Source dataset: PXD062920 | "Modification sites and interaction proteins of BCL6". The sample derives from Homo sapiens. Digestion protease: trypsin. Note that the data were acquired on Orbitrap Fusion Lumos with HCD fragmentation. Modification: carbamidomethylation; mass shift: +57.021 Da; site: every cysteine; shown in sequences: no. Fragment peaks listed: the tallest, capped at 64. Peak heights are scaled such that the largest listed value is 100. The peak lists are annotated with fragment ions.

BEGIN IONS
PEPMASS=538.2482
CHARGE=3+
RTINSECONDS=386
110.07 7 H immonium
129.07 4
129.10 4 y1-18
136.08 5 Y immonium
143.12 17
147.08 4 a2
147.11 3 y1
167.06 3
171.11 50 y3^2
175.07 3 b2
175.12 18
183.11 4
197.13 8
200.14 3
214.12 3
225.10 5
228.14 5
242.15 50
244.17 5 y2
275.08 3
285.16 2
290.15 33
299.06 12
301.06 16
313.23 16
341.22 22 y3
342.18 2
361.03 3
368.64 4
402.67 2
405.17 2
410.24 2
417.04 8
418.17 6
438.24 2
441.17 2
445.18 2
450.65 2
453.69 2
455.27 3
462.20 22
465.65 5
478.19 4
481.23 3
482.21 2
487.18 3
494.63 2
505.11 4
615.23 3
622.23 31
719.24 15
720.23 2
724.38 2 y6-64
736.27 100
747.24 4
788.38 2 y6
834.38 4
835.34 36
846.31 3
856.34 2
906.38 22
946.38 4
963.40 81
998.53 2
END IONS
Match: SSESHSPLYM(+15.99)HPPK (prob. 0.25)
Precursor neutral mass: 1611.723 Da